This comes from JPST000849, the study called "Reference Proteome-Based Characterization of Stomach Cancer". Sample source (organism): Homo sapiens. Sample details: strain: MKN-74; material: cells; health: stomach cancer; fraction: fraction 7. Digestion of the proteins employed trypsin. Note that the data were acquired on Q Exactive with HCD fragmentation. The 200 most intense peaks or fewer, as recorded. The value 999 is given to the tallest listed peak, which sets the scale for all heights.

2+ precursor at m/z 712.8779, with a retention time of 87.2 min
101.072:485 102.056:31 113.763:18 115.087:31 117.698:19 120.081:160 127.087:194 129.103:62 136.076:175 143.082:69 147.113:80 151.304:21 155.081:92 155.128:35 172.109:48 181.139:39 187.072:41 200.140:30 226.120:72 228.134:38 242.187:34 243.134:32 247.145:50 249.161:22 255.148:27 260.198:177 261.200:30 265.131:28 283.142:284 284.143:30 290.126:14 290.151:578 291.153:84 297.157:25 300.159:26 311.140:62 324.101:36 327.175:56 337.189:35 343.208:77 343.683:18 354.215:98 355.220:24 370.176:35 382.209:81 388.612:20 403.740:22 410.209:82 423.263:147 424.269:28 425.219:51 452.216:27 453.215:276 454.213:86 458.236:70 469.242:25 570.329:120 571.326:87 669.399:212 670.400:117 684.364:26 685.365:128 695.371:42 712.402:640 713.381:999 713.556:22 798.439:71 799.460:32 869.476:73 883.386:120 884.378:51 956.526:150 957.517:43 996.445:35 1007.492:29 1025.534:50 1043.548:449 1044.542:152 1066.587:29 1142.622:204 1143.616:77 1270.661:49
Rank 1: GPQVSSALNLDTSK[+8.0142], 99%
Modifications: a heavy SILAC label on K14 | Chemical formula: C53[13C]6H101N15[15N]2O23 | Monoisotopic mass: 1423.7398 Da | Error: +1.0 ppm | Share of listed intensity explained: 35% | Backbone bonds with an ion: 11 of 13 | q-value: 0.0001 | Stretches of unproven order: N9-L10, T12-S13
Fragment ions:
  101.072 immonium Q
  127.087 a2
  155.081 b2
  155.128 y1
  255.148 a3
  265.131 b3-H2O
  283.142 b3
  284.143 b3 isotope
  343.208 y3
  354.215 a4
  355.220 a4 isotope
  382.209 b4
  452.216 b5-NH3
  458.236 y4
  469.242 b5
  684.364 y13 2+
  685.365 y6
  798.439 y7
  869.476 y8
  956.526 y9
  1025.534 y10-H2O
  1043.548 y10
  1044.542 y10 isotope
  1142.622 y11
  1143.616 y11 isotope
  1270.661 y12